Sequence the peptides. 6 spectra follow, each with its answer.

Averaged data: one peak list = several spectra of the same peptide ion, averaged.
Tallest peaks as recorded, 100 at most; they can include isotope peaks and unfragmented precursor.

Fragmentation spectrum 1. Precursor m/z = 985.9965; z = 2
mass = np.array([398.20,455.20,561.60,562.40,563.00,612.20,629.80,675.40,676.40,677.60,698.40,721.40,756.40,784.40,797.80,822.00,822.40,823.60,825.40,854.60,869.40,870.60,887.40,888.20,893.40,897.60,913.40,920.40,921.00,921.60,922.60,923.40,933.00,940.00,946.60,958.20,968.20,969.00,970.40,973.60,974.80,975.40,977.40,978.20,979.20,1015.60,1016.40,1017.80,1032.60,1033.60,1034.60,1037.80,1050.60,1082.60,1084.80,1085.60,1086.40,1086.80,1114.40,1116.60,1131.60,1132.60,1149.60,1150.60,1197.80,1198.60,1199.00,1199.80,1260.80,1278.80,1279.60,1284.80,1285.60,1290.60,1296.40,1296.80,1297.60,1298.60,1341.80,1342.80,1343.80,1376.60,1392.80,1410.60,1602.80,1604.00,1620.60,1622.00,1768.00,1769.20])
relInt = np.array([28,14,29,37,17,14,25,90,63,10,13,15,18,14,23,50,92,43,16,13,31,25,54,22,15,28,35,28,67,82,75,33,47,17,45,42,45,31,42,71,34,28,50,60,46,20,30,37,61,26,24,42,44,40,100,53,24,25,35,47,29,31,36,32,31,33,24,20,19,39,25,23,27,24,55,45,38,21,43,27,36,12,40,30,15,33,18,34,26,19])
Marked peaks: 561.60 -> y5, 675.40 -> y6, 822.40 -> y7, 921.60 -> y8, 1084.80 -> y9, 1197.80 -> y10, 1284.80 -> y11, 1341.80 -> y12, 887.40 -> b9, 1050.60 -> b10, 1149.60 -> b11, 1296.80 -> b12, 1410.60 -> b13, 1620.60 -> b15, 1768.00 -> b16, 612.20 -> b6-H2O, 756.40 -> b8-H2O, 1131.60 -> b11-H2O, 1602.80 -> b15-H2O, 977.40 -> precursor-H2O²⁺, 823.60 -> y7 isotope, 1150.60 -> b11 isotope, 1342.80 -> y12 isotope, 1769.20 -> b16 isotope
Proposed sequence: DQDTGLGSLYVFNPIFGK
Posterior probability: 99%
Next best: none
Molecular formula: C91H135N21O28

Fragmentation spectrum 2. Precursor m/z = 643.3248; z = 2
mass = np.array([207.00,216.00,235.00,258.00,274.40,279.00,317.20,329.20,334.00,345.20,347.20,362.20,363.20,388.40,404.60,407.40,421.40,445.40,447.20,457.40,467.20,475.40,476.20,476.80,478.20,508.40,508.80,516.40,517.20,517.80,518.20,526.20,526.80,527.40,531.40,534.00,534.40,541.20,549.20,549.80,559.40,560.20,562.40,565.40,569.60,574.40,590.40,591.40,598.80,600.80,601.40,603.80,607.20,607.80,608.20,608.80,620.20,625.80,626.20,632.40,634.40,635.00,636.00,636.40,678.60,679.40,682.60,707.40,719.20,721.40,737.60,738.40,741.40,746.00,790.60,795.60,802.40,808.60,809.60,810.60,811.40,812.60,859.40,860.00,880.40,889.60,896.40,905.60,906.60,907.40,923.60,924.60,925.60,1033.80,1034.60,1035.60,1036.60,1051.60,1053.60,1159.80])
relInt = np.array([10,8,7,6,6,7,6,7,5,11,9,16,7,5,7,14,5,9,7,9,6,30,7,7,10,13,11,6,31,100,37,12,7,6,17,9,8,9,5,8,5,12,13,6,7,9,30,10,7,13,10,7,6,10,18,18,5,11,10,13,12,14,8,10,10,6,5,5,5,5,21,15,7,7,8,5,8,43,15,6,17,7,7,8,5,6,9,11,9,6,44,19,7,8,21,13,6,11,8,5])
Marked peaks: 362.20 -> y3, 475.40 -> y4, 590.40 -> y5, 737.60 -> y6, 808.60 -> y7, 923.60 -> y8, 1051.60 -> y9, 478.20 -> b4, 811.40 -> b7, 457.40 -> y4-H2O, 905.60 -> y8-H2O, 1034.60 -> y9-NH3, 345.20 -> b3-H2O, 531.40 -> b5-H2O, 634.40 -> precursor-H2O²⁺, 476.20 -> y4 isotope, 591.40 -> y5 isotope, 809.60 -> y7 isotope, 812.60 -> b7 isotope, 924.60 -> y8 isotope, 1035.60 -> y9-NH3 isotope
Proposed sequence: AYQDAFDISKK
Posterior probability: 99%
Next best: none
Molecular formula: C58H88N14O19; Protein's organism: Danio rerio

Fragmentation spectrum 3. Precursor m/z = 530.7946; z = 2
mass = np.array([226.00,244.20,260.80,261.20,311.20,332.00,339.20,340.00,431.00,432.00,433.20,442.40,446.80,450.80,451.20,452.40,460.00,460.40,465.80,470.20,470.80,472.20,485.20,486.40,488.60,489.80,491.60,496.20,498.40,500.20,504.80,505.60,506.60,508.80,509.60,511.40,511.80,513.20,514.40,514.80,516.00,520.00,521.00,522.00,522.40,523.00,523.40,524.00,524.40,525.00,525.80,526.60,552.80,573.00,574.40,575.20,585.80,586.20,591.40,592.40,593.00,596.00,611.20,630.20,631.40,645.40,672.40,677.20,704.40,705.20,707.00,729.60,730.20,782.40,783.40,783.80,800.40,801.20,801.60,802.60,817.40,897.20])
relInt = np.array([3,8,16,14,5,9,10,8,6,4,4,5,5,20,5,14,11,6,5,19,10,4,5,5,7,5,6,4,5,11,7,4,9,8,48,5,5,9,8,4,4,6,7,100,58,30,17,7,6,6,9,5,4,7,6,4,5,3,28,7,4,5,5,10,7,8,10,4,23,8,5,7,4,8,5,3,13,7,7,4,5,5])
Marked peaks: 261.20 -> y2, 332.00 -> y3, 591.40 -> y5, 704.40 -> y6, 817.40 -> y7, 460.00 -> y8²⁺, 470.20 -> b5, 630.20 -> b6, 800.40 -> b8, 226.00 -> b3-H2O, 339.20 -> b4-H2O, 782.40 -> b8-H2O, 522.00 -> precursor-H2O²⁺, 592.40 -> y5 isotope, 783.40 -> b8-H2O isotope
Proposed sequence: AATLLC[Carbamidomethyl]VANK
Posterior probability: 99%
Next best: none
Molecular formula: C45H81N13O14S

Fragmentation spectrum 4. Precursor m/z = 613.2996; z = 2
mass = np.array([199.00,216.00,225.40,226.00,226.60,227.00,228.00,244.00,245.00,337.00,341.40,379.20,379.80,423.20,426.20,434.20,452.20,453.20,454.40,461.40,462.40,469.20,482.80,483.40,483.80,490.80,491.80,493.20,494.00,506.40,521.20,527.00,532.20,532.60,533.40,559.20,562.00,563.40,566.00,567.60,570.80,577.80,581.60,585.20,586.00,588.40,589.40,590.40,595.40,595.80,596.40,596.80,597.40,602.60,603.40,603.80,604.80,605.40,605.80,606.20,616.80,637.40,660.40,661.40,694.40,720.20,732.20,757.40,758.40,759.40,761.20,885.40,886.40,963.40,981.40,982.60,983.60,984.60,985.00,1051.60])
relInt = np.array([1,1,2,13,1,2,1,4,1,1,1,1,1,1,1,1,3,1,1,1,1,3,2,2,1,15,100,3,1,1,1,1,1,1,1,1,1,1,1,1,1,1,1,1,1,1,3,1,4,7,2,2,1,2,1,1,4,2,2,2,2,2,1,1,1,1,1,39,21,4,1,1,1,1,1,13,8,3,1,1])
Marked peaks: 589.40 -> y6, 757.40 -> y8, 982.60 -> y10, 491.80 -> y10²⁺, 244.00 -> b2, 469.20 -> b4, 637.40 -> b6, 226.00 -> b2-H2O, 452.20 -> b4-NH3, 453.20 -> b4-NH3 isotope, 590.40 -> y6 isotope, 758.40 -> y8 isotope, 983.60 -> y10 isotope
Proposed sequence: NEPQPAGANTAR
Posterior probability: 99%
Next best: none
Molecular formula: C49H80N18O19

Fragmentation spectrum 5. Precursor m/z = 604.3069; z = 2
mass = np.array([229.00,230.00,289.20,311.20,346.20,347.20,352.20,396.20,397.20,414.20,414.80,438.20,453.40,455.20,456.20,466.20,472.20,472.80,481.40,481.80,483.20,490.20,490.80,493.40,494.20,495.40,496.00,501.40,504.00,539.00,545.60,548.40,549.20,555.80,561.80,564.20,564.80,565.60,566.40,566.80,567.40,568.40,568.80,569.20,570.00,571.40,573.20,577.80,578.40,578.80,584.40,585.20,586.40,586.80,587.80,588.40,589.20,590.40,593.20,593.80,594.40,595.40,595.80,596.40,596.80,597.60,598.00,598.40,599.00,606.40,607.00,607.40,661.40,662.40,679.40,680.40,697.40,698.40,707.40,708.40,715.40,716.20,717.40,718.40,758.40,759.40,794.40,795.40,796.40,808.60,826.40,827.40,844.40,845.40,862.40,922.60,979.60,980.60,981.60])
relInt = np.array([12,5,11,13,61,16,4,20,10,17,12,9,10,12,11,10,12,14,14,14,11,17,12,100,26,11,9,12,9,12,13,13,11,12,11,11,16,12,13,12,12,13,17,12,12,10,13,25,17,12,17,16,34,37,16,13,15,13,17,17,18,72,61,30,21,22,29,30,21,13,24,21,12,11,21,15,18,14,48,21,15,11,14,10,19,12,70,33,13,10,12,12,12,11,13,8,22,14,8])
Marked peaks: 289.20 -> y2, 346.20 -> y3, 493.40 -> y4, 606.40 -> y5, 707.40 -> y6, 794.40 -> y7, 979.60 -> y9, 414.20 -> b4, 715.40 -> b7, 862.40 -> b8, 396.20 -> b4-H2O, 483.20 -> b5-H2O, 697.40 -> b7-H2O, 844.40 -> b8-H2O, 595.40 -> precursor-H2O²⁺, 494.20 -> y4 isotope, 708.40 -> y6 isotope, 795.40 -> y7 isotope, 980.60 -> y9 isotope
Proposed sequence: LDGQSTLFGNR
Posterior probability: 99%
Next best: none
Molecular formula: C51H82N16O18

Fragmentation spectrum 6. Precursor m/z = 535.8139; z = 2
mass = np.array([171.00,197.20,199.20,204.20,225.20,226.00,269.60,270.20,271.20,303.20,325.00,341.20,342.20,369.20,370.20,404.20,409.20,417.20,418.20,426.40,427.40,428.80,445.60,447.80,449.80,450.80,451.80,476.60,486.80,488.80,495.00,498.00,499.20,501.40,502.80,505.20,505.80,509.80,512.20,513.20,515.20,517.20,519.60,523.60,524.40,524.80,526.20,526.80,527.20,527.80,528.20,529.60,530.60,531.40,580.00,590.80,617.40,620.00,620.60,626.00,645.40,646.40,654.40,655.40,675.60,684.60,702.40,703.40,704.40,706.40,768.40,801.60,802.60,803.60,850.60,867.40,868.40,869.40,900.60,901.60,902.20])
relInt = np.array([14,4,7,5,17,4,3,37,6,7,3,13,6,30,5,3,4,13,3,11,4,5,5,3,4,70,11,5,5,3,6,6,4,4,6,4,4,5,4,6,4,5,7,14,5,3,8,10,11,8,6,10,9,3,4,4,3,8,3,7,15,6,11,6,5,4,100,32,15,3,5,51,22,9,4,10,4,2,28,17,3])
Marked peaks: 204.20 -> y2, 303.20 -> y3, 417.20 -> y4, 645.40 -> y6, 702.40 -> y7, 801.60 -> y8, 900.60 -> y9, 450.80 -> y9²⁺, 171.00 -> b2, 270.20 -> b3, 369.20 -> b4, 426.40 -> b5, 654.40 -> b7, 768.40 -> b8, 867.40 -> b9, 341.20 -> a4, 526.80 -> precursor-H2O²⁺, 370.20 -> b4 isotope, 418.20 -> y4 isotope, 427.40 -> b5 isotope, 646.40 -> y6 isotope, 703.40 -> y7 isotope, 802.60 -> y8 isotope, 868.40 -> b9 isotope, 901.60 -> y9 isotope
Proposed sequence: AVVVGDLNVGK
Posterior probability: 99%
Next best: none
Molecular formula: C47H83N13O15

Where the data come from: Organism of origin: Danio rerio. Fragmentation technique: CID. Low-resolution MS/MS; allow 0.5 m/z on fragment masses.